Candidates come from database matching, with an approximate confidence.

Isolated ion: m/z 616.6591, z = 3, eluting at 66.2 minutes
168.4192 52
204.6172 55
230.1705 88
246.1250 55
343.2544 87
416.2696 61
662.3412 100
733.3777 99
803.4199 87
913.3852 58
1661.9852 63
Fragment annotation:
mz,ion
803.42,y7
416.27,b2
662.34,b4
733.38,b5
230.17,tag ion
Proposed peptides:
* [TMT6plex]-SVMDAAQIAGLNC[Carbamidomethyl]LR (good)
Modified residues: a TMT 6/10/11-plex tag on the N-terminus and carbamidomethylation on C13 | Calculated monoisotopic mass: 1846.9596 Da | Precursor mass error: -2.2 ppm | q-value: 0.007 | From protein: Heat shock 70 kDa protein 4a (hspa4a, Q7ZU46) | Residues: 155-169 | Protein's organism: Danio rerio | Stretches of unproven order: S1-V2, M3-D4, A6-I8, A9-R15

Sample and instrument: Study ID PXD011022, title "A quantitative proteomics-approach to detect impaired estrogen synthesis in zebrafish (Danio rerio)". The biological source of the sample is Danio rerio. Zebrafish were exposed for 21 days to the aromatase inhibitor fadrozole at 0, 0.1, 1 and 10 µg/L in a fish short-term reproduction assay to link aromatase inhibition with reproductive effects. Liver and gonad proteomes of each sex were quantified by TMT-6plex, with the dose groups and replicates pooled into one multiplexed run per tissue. Conditions of this sample: material: testis; time: 21 days exposure. Enzymatic digestion was performed using trypsin. Spectrometer: Q Exactive.